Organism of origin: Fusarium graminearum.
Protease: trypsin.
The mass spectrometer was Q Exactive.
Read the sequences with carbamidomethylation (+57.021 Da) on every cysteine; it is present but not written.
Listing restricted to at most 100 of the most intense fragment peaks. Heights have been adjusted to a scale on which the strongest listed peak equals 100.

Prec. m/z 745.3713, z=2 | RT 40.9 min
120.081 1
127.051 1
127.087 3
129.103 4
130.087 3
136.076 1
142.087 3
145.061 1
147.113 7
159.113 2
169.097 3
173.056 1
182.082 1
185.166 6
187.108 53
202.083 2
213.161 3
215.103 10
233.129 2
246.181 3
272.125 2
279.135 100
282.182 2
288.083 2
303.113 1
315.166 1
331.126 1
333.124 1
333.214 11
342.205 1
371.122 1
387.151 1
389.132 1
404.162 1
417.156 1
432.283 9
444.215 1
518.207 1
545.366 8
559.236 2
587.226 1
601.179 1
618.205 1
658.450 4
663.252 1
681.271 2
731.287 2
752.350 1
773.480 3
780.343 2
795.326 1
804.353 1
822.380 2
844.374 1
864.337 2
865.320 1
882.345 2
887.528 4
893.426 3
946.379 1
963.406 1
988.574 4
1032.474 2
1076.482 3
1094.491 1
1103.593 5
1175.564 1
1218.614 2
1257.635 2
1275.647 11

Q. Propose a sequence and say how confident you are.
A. DVGDDTNDIIVSVK
Assignment confidence: 99%
Other possibilities: nothing close

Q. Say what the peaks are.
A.
m/z 129.10: y1-H2O
m/z 130.09: y1-NH3
m/z 145.06: internal GD-CO
m/z 147.11: y1
m/z 173.06: internal GD
m/z 185.17: internal IV-CO
m/z 187.11: a2
m/z 213.16: internal IV
m/z 215.10: b2
m/z 246.18: y2
m/z 272.13: b3
m/z 288.08: internal GDD
m/z 331.13: internal DTN
m/z 333.21: y3
m/z 342.21: internal DII
m/z 387.15: b4
m/z 389.13: internal GDDT
m/z 432.28: y4
m/z 545.37: y5
m/z 658.45: y6
m/z 773.48: y7
m/z 887.53: y8
m/z 988.57: y9
m/z 1103.59: y10
m/z 1218.61: y11
m/z 1257.64: y12-H2O
m/z 1275.65: y12

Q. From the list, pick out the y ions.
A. y1, y2, y3, y4, y5, y6, y7, y8, y9, y10, y11 and y12.

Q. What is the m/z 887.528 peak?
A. The identity of the m/z 887.528 peak is y8: the last 8 residues (NDIIVSVK), charge 1+.